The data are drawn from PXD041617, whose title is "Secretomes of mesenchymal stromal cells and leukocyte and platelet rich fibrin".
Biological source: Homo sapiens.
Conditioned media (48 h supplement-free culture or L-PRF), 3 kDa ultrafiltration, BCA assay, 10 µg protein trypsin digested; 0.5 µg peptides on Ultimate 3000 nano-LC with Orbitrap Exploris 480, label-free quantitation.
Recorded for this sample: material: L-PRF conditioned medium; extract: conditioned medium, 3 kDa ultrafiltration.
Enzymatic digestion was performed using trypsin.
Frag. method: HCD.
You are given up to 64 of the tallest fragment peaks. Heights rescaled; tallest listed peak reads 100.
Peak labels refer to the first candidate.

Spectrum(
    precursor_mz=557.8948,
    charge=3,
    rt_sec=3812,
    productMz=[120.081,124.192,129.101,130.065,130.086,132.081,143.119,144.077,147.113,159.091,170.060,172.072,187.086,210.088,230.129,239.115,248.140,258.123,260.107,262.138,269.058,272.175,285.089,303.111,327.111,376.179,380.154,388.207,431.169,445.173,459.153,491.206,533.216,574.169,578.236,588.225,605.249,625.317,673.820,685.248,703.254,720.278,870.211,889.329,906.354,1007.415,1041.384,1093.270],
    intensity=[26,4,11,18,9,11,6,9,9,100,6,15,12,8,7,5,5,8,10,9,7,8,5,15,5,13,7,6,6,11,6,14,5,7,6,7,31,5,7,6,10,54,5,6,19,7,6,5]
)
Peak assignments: {"y1 +K": 147.113, "y2 +D": 262.138, "y3 +N": 376.179, "y4 +D": 491.206, "y5 +N": 605.249, "y6 +D": 720.278, "y7 +W": 906.354, "y8 +T": 1007.415, "b2 +NG": 172.072, "b3 +M": 303.111, "b4 +Q": 431.169, "b5 +F": 578.236, "y1-H2O": 129.101, "y1-NH3": 130.086, "y5-NH3": 588.225, "y6-NH3": 703.254, "y7-NH3": 889.329, "y7-NH3++": 445.173, "a2": 144.077, "internal MQ": 260.107, "imm(F)": 120.081, "imm(W)": 159.091}
First choice: NGMQFSTWDNDNDK
How sure: very strong, 99%
Calculated mass: 1670.6631 Da
Error: -0.3 ppm
Matched intensity: 69%
Source protein: Fibrinogen gamma chain (FGG, P02679)
Organism: Homo sapiens
Measured neutral mass: 1670.663 Da
Peptide ends: one end was not made by the enzyme
Order not shown by the fragments: N1-G2